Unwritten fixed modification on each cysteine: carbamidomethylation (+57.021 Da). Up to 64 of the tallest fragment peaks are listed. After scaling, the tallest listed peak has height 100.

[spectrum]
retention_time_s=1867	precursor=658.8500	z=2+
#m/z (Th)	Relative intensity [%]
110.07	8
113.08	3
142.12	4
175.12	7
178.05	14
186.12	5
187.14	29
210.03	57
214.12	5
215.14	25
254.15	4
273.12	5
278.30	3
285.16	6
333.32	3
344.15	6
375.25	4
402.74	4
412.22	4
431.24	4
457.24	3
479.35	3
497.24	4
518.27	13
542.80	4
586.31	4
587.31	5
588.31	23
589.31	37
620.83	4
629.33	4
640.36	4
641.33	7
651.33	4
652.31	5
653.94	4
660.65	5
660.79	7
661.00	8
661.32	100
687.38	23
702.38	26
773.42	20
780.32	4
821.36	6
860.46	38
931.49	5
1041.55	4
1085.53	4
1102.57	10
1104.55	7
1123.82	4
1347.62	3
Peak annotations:
175.12 y1
431.24 y4
518.27 y5
589.31 y6
702.38 y7
773.42 y8
860.46 y9
931.49 y10
215.14 b2
457.24 b5
1085.53 y12-NH3
254.15 b3-H2O
187.14 a2
273.12 internal-TGN
344.15 internal-TGNA
Peptide: ITGNASAIASNAAR, 75% or none of these, 25%
Neutral mass: 1315.685 Da

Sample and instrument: The sample comes from Synechocystis sp. PCC 6803 substr. GT-S. Sample conditions: treatment: BS3 chemical cross-linking. Proteins were digested with trypsin. Spectra were acquired on Q Exactive HF.